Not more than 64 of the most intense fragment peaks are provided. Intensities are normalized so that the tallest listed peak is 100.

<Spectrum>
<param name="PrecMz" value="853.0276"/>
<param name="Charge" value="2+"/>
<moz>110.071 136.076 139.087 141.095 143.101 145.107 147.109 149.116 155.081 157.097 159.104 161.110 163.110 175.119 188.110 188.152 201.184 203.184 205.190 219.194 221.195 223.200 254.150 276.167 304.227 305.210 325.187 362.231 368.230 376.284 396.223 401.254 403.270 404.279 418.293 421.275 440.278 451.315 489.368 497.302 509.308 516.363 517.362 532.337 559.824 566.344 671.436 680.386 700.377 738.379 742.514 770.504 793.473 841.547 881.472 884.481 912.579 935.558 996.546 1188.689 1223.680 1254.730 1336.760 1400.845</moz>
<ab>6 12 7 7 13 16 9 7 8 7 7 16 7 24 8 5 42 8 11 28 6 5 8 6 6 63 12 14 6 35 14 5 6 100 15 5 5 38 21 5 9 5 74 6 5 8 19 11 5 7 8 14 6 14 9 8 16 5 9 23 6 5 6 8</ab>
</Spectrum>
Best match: (itraq8)-VLPGVAALNDK(itraq8)
How sure: 0.99
Mods: an iTRAQ 8-plex tag on the N-terminus and an iTRAQ 8-plex tag on K11
Elemental formula: C63[13C]14H133N19[15N]2O21
Calculated monoisotopic mass: 1704.0395 Da
Intensity explained: 56%
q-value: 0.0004
Taxon: Phaeodactylum tricornutum
Order not shown by the fragments: P3-G4
Matched peaks:
- b1, 404.279
- b2, 517.362
- cleaved tag, 305.210
- y1, 451.315
- a1, 376.284
- y9, 1188.689
- a2, 489.368
- b4, 671.436
- b7, 912.579
- int PGVAA, 396.223
- b6, 841.547
- b5, 770.504
- int PGVA, 325.187
- y3, 680.386
- int PGVAAL, 509.308
- int PGV, 254.150
- a5, 742.514
- int PG, 155.081
- y2, 566.344
- int GV, 157.097
- y4, 793.473
- b10, 1254.730

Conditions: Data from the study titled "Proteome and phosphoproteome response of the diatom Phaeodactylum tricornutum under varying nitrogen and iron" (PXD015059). The biological source of the sample is Phaeodactylum tricornutum. Experimental condition: material: cells. Proteins were subjected to digestion with trypsin. Instrument for these spectra: LTQ Orbitrap Velos.